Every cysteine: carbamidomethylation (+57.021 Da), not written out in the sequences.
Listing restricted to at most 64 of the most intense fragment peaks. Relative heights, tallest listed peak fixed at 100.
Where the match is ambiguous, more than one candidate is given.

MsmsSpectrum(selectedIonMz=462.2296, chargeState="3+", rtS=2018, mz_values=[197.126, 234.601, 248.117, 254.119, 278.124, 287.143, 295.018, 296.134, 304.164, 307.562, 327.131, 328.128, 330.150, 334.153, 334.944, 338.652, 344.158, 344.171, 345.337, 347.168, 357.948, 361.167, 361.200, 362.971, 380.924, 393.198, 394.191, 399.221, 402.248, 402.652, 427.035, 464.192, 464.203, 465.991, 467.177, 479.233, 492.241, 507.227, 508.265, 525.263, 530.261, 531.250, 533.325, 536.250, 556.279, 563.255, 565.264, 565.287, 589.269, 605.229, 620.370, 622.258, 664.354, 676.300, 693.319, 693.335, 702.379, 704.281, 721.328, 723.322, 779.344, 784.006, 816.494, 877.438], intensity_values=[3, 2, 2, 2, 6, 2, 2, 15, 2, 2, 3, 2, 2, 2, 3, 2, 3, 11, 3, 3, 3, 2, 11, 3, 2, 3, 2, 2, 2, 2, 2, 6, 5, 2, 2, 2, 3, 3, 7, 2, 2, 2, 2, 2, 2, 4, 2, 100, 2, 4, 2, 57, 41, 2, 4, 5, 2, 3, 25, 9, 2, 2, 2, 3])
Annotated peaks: 361.200 (y2), 508.265 (y3), 565.287 (y4), 664.354 (y5), 296.134 (b3), 507.227 (b5), 254.119 (b5(2+)), 622.258 (b6), 721.328 (b7), 361.167 (b7(2+)), 344.171 (y2-17), 278.124 (b3-18), 605.229 (b6-17), 479.233 (a5), 693.335 (a7), 304.164 (int. VGF), 327.131 (int. PND), 334.153 (int. FW), 464.192 (int. HPND), 525.263 (int. PNDVV)
Best match: SAHPNDVVGFWR
Est. probability: 0.99
Mods: none
Chemical formula: C63H89N19O17
Calculated mass: 1383.6684 Da
Error: -1.0 ppm
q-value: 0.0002
From protein: DUF924 domain-containing protein (CCNA_02206, A0A0H3CA39)
Residues: 3-14
Precursor neutral mass: 1383.667 Da
Termini: one end was not made by the enzyme
Order taken from the database: S1-H3, P4-N5, W11-R12

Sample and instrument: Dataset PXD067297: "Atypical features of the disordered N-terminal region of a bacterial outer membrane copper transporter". Organism of origin: Caulobacter vibrioides NA1000. The sample: strain: NA1000; medium: PYE. Protease used: trypsin. Which instrument? timsTOF Pro.